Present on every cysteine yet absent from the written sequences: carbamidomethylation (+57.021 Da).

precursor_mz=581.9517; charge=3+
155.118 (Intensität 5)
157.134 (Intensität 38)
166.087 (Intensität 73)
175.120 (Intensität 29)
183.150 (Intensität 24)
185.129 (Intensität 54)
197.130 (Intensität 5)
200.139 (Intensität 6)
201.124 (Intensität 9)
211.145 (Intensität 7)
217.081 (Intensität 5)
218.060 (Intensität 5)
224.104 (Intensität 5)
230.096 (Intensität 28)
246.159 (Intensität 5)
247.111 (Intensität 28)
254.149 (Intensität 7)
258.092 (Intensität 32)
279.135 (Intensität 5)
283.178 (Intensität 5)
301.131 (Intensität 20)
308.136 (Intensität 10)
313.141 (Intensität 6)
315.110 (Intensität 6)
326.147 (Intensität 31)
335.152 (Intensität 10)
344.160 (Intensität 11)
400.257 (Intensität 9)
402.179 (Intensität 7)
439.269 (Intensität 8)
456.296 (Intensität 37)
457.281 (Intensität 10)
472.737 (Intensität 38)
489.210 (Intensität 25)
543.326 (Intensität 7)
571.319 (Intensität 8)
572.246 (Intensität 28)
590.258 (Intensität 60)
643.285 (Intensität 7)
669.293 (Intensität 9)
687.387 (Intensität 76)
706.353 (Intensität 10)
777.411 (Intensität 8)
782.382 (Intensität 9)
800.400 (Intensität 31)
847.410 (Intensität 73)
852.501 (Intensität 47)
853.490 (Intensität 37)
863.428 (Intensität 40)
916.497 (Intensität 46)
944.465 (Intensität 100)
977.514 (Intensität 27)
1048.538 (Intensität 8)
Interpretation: TSHYTPIPCGSSPLAR 99%
PTMs: only the fixed ones
Calculated monoisotopic mass: 1742.8410 Da
Residues whose order the peaks leave open: T1-H3, G10-S11, P13-L14
Interpreted peaks:
157.134	internal LA-CO
175.120	y1
183.150	internal PI-CO
185.129	internal LA
211.145	internal PI
218.060	internal CG
230.096	internal PC-CO
246.159	y2
258.092	internal PC
301.131	internal HY
308.136	b3-H2O
326.147	b3
335.152	b6-H2O²⁺
344.160	b6²⁺
402.179	internal HYT
439.269	y4-NH3
456.296	y4
472.737	y9²⁺
489.210	b4
543.326	y5
572.246	b5-H2O
590.258	b5
669.293	b6-H2O
687.387	y7
782.382	b7-H2O
800.400	b7
847.410	y8
944.465	y9

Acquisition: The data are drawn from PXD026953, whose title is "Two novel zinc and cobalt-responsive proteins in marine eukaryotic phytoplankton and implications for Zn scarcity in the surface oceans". Recorded for this sample: organism: Thalassiosira pseudonana; strain: CCMP1335; material: whole cells; treatment: cobalt added (no zinc); time: log phase; medium: EDTA-buffered trace metal seawater medium. The sample was digested using trypsin. Spectra from Q Exactive.